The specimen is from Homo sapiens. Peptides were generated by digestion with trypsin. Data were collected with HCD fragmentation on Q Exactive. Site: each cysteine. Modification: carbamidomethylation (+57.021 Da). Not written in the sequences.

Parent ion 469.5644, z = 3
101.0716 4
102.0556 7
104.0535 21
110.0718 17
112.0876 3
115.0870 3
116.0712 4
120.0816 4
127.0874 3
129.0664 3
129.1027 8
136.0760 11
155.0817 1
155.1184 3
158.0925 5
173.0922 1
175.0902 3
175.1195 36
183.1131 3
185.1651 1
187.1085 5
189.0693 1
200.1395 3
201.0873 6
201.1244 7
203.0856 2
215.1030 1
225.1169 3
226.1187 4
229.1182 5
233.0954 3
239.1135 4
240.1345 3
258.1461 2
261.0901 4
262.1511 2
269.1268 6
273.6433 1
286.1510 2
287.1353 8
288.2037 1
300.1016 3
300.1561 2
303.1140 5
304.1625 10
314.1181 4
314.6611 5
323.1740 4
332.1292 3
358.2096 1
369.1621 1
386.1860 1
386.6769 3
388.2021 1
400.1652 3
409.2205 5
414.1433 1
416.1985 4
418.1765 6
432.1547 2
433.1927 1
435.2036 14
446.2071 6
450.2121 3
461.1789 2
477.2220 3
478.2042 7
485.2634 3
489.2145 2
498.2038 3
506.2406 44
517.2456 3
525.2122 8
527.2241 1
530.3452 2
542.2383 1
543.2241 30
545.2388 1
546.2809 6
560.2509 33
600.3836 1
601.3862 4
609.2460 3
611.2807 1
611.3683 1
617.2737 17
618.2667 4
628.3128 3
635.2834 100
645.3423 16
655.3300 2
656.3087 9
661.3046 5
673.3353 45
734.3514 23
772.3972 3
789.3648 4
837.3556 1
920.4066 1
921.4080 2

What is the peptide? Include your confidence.
KEGMNIVEAMER
Confidence in the match: almost certain

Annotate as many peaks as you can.
175.12 = y1, 304.16 = y2, 435.20 = y3, 506.24 = y4, 635.28 = y5, 734.35 = y6, 258.15 = b2, 446.21 = b4, 560.25 = b5, 673.34 = b6, 772.40 = b7, 158.09 = y1-NH3, 286.15 = y2-H2O, 287.14 = y2-NH3, 418.18 = y3-NH3, 489.21 = y4-NH3, 617.27 = y5-H2O, 240.13 = b2-H2O, 542.24 = b5-H2O, 543.22 = b5-NH3, 655.33 = b6-H2O, 656.31 = b6-NH3, 645.34 = a6, 173.09 = EA-CO internal, 175.09 = AM-CO internal, 189.07 = GM internal, 201.09 = EA internal, 201.12 = VE-CO internal, 203.09 = AM internal, 229.12 = VE internal, 233.10 = ME-CO internal, 261.09 = ME internal, 300.16 = VEA internal, 303.11 = GMN internal, 314.12 = EAM-H2O internal, 332.13 = EAM internal, 416.20 = GMNI internal, 432.15 = EGMN internal, 102.06 = immonium E, 104.05 = immonium M, 112.09 = immonium R-NH3

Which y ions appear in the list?
y1, y2, y3, y4, y5 and y6.